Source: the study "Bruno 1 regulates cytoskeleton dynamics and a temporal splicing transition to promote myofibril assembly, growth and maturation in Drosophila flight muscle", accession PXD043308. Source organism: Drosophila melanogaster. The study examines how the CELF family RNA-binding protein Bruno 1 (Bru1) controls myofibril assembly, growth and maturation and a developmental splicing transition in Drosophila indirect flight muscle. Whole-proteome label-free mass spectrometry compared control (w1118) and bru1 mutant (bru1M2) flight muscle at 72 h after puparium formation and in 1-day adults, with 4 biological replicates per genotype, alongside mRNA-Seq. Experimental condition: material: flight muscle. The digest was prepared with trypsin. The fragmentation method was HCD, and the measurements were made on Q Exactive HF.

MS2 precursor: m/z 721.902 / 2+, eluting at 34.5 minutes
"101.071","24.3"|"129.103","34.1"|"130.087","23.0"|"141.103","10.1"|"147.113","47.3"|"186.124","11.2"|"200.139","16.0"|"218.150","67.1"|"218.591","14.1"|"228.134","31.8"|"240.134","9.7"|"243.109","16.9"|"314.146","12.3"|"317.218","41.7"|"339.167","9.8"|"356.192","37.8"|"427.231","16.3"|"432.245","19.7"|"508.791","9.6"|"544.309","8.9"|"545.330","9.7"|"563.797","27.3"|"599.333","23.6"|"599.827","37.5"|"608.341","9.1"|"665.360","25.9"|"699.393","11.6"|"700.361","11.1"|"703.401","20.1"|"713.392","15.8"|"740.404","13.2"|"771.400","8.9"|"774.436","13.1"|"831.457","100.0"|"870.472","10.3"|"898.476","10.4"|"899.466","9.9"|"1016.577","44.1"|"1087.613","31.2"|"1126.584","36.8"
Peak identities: y1 +K at 147.113; y2 +A at 218.150; y3 +V at 317.218; y4 +D at 432.245; y5 +L at 545.330; y7 +SA at 703.401; y8 +A at 774.436; y9 +G at 831.457; y10 +K[+57.0215] at 1016.577; y10++ at 508.791; y11 +A at 1087.613; y11++ at 544.309; y12++ +Q at 608.341; y13++ +N at 665.360; b2 +LN at 228.134; b3 +Q at 356.192; b4 +A at 427.231; b7 +K[+57.0215]GA at 740.404; b9 +SA at 898.476; b11 +LD at 1126.584; b11++ at 563.797; y1-H2O at 129.103; y1-NH3 at 130.087; y12-NH3++ at 599.827; b3-NH3 at 339.167; a2 at 200.139; precursor-NH3++ at 713.392; internal-NQ at 243.109; internal-NQA at 314.146; Imm-Q at 101.071
Leading candidate: LNQAK[+57.0215]GASALDVAK
Conf.: 0.90
Modified residues: carbamidomethylation on K5; Elemental formula: C61H107N19O21; Theoretical neutral mass: 1441.7889 Da; Cleavages seen: 12 of 13; Protein: Phosphate carrier protein, mitochondrial (Mpcp1, Q7JUS9); Observed mass: 1441.789 Da